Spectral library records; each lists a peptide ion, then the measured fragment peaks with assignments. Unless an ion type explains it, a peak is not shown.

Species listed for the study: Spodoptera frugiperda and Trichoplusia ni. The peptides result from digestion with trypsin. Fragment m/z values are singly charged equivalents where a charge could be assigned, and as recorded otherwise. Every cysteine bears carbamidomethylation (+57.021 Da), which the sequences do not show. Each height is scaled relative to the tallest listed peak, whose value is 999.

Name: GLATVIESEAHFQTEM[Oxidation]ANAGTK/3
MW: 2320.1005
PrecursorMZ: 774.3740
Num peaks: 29
143.118 501 a2
171.113 477 b2
242.150 211 b3
305.183 160 y3
325.187 345 b4-H2O
343.197 148 b4
376.219 140 y4
424.256 256 b5-H2O
851.891 146 y16-CH4SO²⁺
883.883 239 y16²⁺
938.430 180 y9
1002.486 107 y10-CH4SO
1066.490 229 y10
1149.557 245 y11-CH4SO
1213.548 390 y11
1286.611 148 y12-CH4SO
1332.607 100 y12-H2O
1350.610 383 y12
1421.653 193 y13
1573.723 178 y15-CH4SO
1637.726 244 y15
1748.767 232 y16-H2O
1815.848 672 y17-CH4SO
1861.837 96 y17-H2O
1879.850 999 y17
1978.921 248 y18
2015.977 156 y19-CH4SO
2079.971 219 y19
2151.015 138 y20
Probability: 0.99

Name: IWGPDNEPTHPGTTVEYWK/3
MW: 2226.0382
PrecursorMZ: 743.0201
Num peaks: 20
129.102 64 y1-H2O
136.076 67 Y immonium
147.113 107 y1
159.092 377 W immonium
201.124 77 int. TV
272.176 380 a2
300.170 189 b2
333.192 208 y2
496.255 119 y3
585.293 32 int. PGTTVE
625.299 105 y4
708.350 137 y12²⁺
821.373 31 y14-NH3²⁺
829.895 137 y14²⁺
887.414 85 y15²⁺
1080.538 999 y9
1217.598 43 y10
1415.693 346 y12
1870.868 223 y16
1927.887 971 y17
Probability: 0.99